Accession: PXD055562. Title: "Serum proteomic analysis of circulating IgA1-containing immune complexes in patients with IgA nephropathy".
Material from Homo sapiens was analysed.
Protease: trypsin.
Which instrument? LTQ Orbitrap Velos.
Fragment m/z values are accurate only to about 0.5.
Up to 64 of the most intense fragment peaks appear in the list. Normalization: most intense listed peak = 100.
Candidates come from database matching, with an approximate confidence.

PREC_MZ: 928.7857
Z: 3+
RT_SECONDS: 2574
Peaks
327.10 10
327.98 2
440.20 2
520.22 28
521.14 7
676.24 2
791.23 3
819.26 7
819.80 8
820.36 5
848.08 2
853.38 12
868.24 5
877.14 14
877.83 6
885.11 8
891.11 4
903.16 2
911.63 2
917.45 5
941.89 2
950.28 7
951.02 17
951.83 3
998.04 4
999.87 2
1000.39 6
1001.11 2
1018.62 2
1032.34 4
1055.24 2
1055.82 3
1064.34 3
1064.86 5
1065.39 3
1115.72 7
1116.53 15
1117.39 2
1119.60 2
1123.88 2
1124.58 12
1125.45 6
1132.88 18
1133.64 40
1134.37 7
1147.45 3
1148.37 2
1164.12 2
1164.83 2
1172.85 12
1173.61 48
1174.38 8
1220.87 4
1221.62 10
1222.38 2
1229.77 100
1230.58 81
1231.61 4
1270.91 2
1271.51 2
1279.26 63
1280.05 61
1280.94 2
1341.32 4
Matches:
1) NLVINCEVFDPQEHENINGVPPHLG (0.99)
Modifications: none; Elemental formula: C122H186N34O39S; Calculated mass: 2783.3337 Da; Precursor error: +0.6 ppm; Share of listed intensity explained: 42%; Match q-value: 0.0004; From protein: Histidine-rich glycoprotein (HRG, P04196); Residues: 236-260; Taxon: Homo sapiens
Annotated peaks: {"1229.77": "y(22)(2+)", "1279.26": "y(23)(2+)", "520.22": "y(5)", "1132.88": "b(20)(2+)", "877.14": "y(16)(2+)", "853.38": "y(23)(3+)", "1172.85": "y(21)(2+) or b(21)-H2O(2+)", "327.10": "b(3)", "950.28": "y(17)(2+)", "819.26": "y(15)(2+)", "521.14": "y(5) iso1", "998.04": "b(17)(2+)", "1032.34": "b(9)", "1064.34": "y(19)(2+)", "1147.45": "b(10)", "440.20": "b(4)", "1148.37": "b(10) iso1", "676.24": "y(7)"}